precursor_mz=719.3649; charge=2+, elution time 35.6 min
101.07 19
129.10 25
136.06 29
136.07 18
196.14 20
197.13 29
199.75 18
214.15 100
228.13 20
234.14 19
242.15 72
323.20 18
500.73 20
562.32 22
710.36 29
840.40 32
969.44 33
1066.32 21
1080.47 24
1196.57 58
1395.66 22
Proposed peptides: {"QIVQEYDSLQSK": "90%"}
Mods: none | Cleavages seen: 5 of 11 | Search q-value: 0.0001 | Taxon: Saccharomyces cerevisiae | Precursor neutral mass: 1436.715 Da | Order not shown by the fragments: Q1-I2, V3-Q4, Y6-D7, S8-Q10, S11-K12
Matched peaks: 101.07 [a1], 129.10 [y1-18], 136.07 [immonium Y], 214.15 [a2], 228.13 [VQ internal], 234.14 [y2], 242.15 [b2], 562.32 [y5], 710.36 [precursor-18^2+], 840.40 [y7], 969.44 [y8], 1080.47 [y9-17], 1196.57 [y10]

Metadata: Source species: Saccharomyces cerevisiae. Recorded for this sample: strain: BY4741; material: cells; genotype: ARD1-protein A tagged; treatment: bait Ard1p (NatA); extract: IgG affinity purification of translating ribosomes (sel-TRAP). The peptides come from proteins digested with trypsin. The instrument was Q Exactive, and the fragmentation method was HCD.